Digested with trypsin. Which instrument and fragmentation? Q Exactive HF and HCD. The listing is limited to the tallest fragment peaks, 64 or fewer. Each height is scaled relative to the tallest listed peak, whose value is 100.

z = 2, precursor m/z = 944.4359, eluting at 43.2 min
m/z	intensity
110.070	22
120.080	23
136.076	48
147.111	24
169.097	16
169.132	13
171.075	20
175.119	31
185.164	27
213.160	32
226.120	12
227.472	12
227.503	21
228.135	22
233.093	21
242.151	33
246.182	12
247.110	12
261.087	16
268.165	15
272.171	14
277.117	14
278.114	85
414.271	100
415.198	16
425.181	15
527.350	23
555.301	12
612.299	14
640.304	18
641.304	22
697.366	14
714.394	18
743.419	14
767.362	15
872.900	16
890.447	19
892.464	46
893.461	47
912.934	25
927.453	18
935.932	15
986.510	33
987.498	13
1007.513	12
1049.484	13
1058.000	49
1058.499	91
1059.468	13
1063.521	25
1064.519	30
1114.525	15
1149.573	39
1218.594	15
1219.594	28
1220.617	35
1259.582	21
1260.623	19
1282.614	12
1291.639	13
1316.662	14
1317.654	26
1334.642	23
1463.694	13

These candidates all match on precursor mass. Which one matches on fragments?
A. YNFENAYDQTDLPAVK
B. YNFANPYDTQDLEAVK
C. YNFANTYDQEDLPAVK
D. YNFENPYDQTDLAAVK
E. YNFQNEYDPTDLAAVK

Selected: A, YNFENAYDQTDLPAVK.

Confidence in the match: 0.99
Marked peaks: 147.111 y1; 246.182 y2; 414.271 y4; 527.350 y5; 743.419 y7; 986.510 y9; 1149.573 y10; 1220.617 y11; 1334.642 y12; 1463.694 y13; 278.114 b2; 425.181 b3; 1316.662 y12-H2O; 1317.654 y12-NH3; 261.087 b2-NH3; 935.932 precursor-NH3++; 268.165 internal PAV; 120.080 Imm-F; 136.076 Imm-Y